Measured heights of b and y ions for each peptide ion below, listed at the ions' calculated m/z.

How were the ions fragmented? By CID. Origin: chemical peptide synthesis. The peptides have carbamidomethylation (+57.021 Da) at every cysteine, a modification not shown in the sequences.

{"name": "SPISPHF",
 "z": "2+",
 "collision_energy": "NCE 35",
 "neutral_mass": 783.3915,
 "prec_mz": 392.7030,
 "masses": [166.086, 185.092, 298.176, 300.661, 303.145, 310.164, 349.187, 385.208, 400.198, 482.261, 487.230, 600.314, 619.320, 697.367],
 "heights": [90, 320, 220, 200, 320, 190, 999, 60, 170, 10, 559, 899, 70, 20],
 "ion": ["y1", "b2", "b3", "y5++", "y2", "b6++", "y6++", "b4", "y3", "b5", "y4", "y5", "b6", "y6"]}

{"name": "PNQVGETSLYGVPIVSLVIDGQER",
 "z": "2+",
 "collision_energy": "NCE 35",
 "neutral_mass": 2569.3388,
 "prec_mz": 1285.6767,
 "masses": [439.230, 489.242, 604.269, 625.294, 717.353, 726.342, 816.421, 926.458, 929.505, 1016.537, 1089.521, 1115.605, 1116.099, 1146.543, 1228.690, 1245.611, 1325.742, 1424.811, 1455.748, 1481.832, 1554.816, 1641.848, 1644.896, 1754.932, 1757.980, 1845.012, 1854.001, 1946.059, 1967.085],
 "heights": [20, 100, 50, 20, 60, 30, 40, 30, 30, 160, 50, 90, 20, 40, 130, 270, 999, 70, 30, 280, 50, 10, 190, 20, 40, 60, 30, 50, 20],
 "ion": ["b4", "y4", "y5", "b6", "y6", "b7", "y7", "b9", "y8", "y9", "b10", "y10", "y21++", "b11", "y11", "b12", "y12", "y13", "b14", "y14", "b15", "b16", "y15", "b17", "y16", "y17", "b18", "y18", "b19"]}

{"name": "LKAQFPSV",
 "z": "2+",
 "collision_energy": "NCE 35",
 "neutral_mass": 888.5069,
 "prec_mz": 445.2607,
 "masses": [205.118, 242.186, 294.679, 302.171, 313.223, 343.205, 386.721, 388.719, 449.239, 577.298, 588.350, 648.335, 685.403, 772.435, 776.430],
 "heights": [120, 250, 10, 999, 30, 60, 190, 70, 20, 20, 779, 450, 90, 250, 50],
 "ion": ["y2", "b2", "b5++", "y3", "b3", "b6++", "b7++", "y7++", "y4", "y5", "b5", "y6", "b6", "b7", "y7"]}

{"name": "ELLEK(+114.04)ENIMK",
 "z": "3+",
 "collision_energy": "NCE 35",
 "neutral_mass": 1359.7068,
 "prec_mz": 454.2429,
 "masses": [147.113, 243.134, 253.144, 278.153, 317.665, 356.218, 364.203, 391.237, 428.724, 438.734, 485.261, 485.746, 503.255, 505.280, 542.288, 559.797, 607.808, 616.339, 634.323],
 "heights": [340, 230, 50, 300, 30, 40, 30, 170, 30, 999, 80, 60, 430, 320, 30, 370, 40, 50, 270],
 "ion": ["y1", "b2", "y4++", "y2", "y5++", "b3", "b5++", "y3", "b6++", "y6++", "b4", "b7++", "y7++", "y4", "b8++", "y8++", "b9++", "y9++", "y5"]}

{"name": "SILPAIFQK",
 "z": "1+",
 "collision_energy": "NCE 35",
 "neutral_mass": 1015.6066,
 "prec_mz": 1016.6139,
 "masses": [422.240, 482.297, 535.324, 595.381, 606.361, 703.414, 742.450, 816.498, 870.508],
 "heights": [190, 60, 90, 80, 20, 999, 70, 280, 70],
 "ion": ["y3", "b5", "y4", "b6", "y5", "y6", "b7", "y7", "b8"]}

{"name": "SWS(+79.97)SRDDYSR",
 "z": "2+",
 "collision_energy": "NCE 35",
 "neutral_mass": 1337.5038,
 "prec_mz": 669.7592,
 "masses": [262.151, 274.119, 328.138, 342.629, 400.142, 406.188, 425.214, 441.117, 449.704, 528.149, 533.203, 539.187, 540.241, 582.703, 626.243, 655.268, 684.250, 799.277, 811.369, 914.304, 1065.400, 1077.367, 1164.399],
 "heights": [60, 60, 120, 20, 230, 140, 999, 40, 40, 40, 40, 40, 340, 60, 150, 100, 30, 200, 80, 360, 40, 40, 30],
 "ion": ["y2", "b2", "y5++", "b5++", "b6++", "y6++", "y3", "b3", "y7++", "b4", "y8++", "b8++", "y4", "b9++", "y9++", "y5", "b5", "b6", "y6", "b7", "y8", "b8", "b9"]}

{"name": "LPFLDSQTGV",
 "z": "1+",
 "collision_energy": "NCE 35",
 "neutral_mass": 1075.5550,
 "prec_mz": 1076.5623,
 "masses": [358.213, 404.214, 471.297, 491.246, 586.324, 606.273, 673.356, 719.357, 801.414, 866.425, 902.462, 959.483, 963.478],
 "heights": [261, 31, 154, 46, 983, 46, 292, 215, 999, 307, 753, 400, 369],
 "ion": ["b3", "y4", "b4", "y5", "b5", "y6", "b6", "y7", "b7", "y8", "b8", "b9", "y9"]}

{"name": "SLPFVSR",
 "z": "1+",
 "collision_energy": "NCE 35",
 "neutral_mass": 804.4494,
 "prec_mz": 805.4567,
 "masses": [262.151, 298.176, 361.219, 445.245, 508.288, 544.313, 605.341, 631.345, 718.425],
 "heights": [149, 42, 106, 234, 64, 298, 999, 42, 106],
 "ion": ["y2", "b3", "y3", "b4", "y4", "b5", "y5", "b6", "y6"]}

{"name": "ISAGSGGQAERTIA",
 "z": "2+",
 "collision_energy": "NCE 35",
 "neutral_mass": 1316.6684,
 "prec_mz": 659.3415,
 "masses": [201.123, 304.187, 329.182, 416.214, 451.738, 460.288, 473.235, 495.254, 507.752, 523.765, 558.276, 559.283, 589.330, 602.799, 614.818, 729.353, 788.426, 845.448, 858.395, 902.469, 989.501, 1014.496, 1046.522, 1115.544, 1117.560],
 "heights": [11, 11, 21, 21, 21, 137, 11, 53, 53, 32, 652, 158, 95, 42, 999, 32, 32, 74, 53, 158, 53, 84, 84, 126, 42],
 "ion": ["b2", "y3", "b4", "b5", "y9++", "y4", "b6", "y10++", "b11++", "y11++", "b12++", "y12++", "y5", "y13++", "b13++", "b9", "y7", "y8", "b10", "y9", "y10", "b11", "y11", "b12", "y12"]}

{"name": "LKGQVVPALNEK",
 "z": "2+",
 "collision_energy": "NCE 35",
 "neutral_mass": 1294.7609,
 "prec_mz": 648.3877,
 "masses": [242.186, 276.155, 299.208, 313.205, 385.724, 390.198, 397.250, 427.266, 453.792, 499.287, 503.282, 510.814, 526.335, 527.798, 574.320, 575.335, 591.846, 625.403, 671.372, 722.456, 770.441, 793.493, 869.509, 906.577, 997.568, 1020.620, 1054.589, 1149.663, 1182.684],
 "heights": [110, 20, 20, 20, 20, 60, 10, 50, 10, 10, 50, 30, 190, 30, 180, 150, 539, 599, 789, 10, 519, 40, 290, 90, 70, 110, 999, 220, 10],
 "ion": ["b2", "y2", "b3", "b6++", "y7++", "y3", "b8++", "b4", "b9++", "y9++", "y4", "b10++", "b5", "y10++", "y5", "b11++", "y11++", "b6", "y6", "b7", "y7", "b8", "y8", "b9", "y9", "b10", "y10", "b11", "y11"]}